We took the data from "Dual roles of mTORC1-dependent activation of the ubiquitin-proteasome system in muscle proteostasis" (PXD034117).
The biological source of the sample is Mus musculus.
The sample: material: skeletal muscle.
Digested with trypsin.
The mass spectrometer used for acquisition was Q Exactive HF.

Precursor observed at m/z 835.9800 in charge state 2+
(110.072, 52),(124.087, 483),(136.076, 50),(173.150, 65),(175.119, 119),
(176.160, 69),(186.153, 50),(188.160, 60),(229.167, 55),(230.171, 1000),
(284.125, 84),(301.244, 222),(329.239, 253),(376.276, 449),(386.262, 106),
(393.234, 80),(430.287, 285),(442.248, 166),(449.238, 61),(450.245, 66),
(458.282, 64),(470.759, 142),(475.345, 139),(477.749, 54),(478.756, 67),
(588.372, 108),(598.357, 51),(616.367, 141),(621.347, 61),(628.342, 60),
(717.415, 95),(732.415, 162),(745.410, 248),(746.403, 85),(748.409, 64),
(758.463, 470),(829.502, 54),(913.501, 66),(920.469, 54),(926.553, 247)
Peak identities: 230.171 = cleaved tag; 284.125 = internal-PGE; 301.244 = a_1+; 329.239 = b_1+; 376.276 = y_1+; 430.287 = b_2+; 475.345 = y_2+; 588.372 = a_3+; 598.357 = b_3-H2O+; 616.367 = b_3+; 621.347 = y_9++; 717.415 = a_4+; 745.410 = b_4+; 758.463 = y_5+; 829.502 = y_6+; 913.501 = b_6+; 926.553 = y_7+
Peptide call: [TMT6plex]-VTWEPAPGEVK[TMT6plex] (very strong)
Modifications: a TMT 6/10/11-plex tag on the N-terminus and a TMT 6/10/11-plex tag on K11
Monoisotopic mass: 1669.9445 Da
Cleavages seen: 8 of 10
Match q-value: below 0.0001